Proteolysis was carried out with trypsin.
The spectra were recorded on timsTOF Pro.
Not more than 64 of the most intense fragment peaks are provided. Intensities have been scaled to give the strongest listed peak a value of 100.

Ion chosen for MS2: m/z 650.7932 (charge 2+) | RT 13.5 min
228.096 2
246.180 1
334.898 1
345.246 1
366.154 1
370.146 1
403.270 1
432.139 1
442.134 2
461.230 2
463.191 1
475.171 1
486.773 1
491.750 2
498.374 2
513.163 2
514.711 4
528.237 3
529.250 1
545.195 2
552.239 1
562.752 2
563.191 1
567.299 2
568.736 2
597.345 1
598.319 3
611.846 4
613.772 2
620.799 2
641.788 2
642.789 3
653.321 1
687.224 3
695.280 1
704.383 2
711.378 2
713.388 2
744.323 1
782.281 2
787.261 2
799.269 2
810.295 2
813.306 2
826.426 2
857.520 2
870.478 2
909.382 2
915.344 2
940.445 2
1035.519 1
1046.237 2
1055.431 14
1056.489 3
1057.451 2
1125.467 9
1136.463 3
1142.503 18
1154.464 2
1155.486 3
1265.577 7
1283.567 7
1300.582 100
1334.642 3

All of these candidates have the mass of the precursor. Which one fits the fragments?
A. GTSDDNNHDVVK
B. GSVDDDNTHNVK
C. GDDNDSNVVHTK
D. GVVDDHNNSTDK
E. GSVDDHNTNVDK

GTSDDNNHDVVK (A). Number of matched b and y ions: 7 for A, 4 for B, 1 for C, 1 for D and 2 for E.

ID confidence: 0.99
Assigned peaks:
  228.096 b3-H2O
  246.180 y2
  345.246 y3
  528.237 y9 2+
  562.752 y10-H2O 2+
  568.736 b11-H2O 2+
  613.772 y11-NH3 2+
  641.788 precursor-H2O 2+
  687.224 b7-NH3
  711.378 y6
  940.445 y8
  1125.467 y10-NH3
  1136.463 b11-H2O
  1142.503 y10
  1154.464 b11